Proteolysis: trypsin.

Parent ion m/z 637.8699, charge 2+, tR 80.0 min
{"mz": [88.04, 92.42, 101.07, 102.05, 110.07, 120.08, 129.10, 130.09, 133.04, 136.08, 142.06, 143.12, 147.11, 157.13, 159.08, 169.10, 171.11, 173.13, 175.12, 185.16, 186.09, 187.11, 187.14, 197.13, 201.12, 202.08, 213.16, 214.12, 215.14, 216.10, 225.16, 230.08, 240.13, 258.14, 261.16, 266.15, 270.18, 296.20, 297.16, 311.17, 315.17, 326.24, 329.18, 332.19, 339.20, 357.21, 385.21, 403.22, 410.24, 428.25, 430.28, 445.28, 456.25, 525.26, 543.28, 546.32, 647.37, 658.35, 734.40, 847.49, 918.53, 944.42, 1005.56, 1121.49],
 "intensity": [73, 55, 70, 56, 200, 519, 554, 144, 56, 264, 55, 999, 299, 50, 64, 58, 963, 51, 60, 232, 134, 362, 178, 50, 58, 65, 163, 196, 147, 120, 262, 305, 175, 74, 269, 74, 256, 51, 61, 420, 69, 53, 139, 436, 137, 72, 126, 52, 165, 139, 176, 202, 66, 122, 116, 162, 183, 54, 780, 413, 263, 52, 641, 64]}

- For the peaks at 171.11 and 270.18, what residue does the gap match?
  They sit 99.07 apart, and that matches valine (V) (residue mass 99.07).

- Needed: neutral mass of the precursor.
  M = (m/z − 1.00728) × 2 = 1273.725 Da.

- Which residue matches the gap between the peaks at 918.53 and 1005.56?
  The difference is 87.03, which corresponds to serine (S), residue mass 87.03.

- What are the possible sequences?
  GLVSAISTTIANK - secure, 99%

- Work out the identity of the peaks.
  m/z 129.10: y1-H2O
m/z 130.09: y1-NH3
m/z 143.12: a2
m/z 147.11: y1
m/z 159.08: int(SA)
m/z 169.10: int(VS-H2O)
m/z 171.11: b2
m/z 173.13: int(IS-CO)
m/z 185.16: int(LV-CO)
m/z 186.09: int(AN)
m/z 187.11: int(VS)
m/z 187.14: int(TI-CO)
m/z 197.13: int(TI-H2O)
m/z 201.12: int(IS)
m/z 213.16: int(LV)
m/z 215.14: int(TI)
m/z 240.13: int(VSA-H2O)
m/z 258.14: int(VSA)
m/z 261.16: y2
m/z 270.18: b3
m/z 315.17: y3-NH3
m/z 332.19: y3
m/z 339.20: b4-H2O
m/z 357.21: b4
m/z 403.22: int(ISTT)
m/z 410.24: b5-H2O
m/z 428.25: b5
m/z 445.28: y4
m/z 546.32: y5
m/z 647.37: y6
m/z 734.40: y7
m/z 847.49: y8
m/z 918.53: y9
m/z 1005.56: y10

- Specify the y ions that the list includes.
  y1, y2, y3, y4, y5, y6, y7, y8, y9 and y10.

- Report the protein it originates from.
  Formyltetrahydrofolate deformylase (EC518_13080, A0A438WAR8, Helicobacter pylori), residues 15 to 27 (other genes whose proteins hold it: 1).

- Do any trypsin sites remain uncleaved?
  It has none.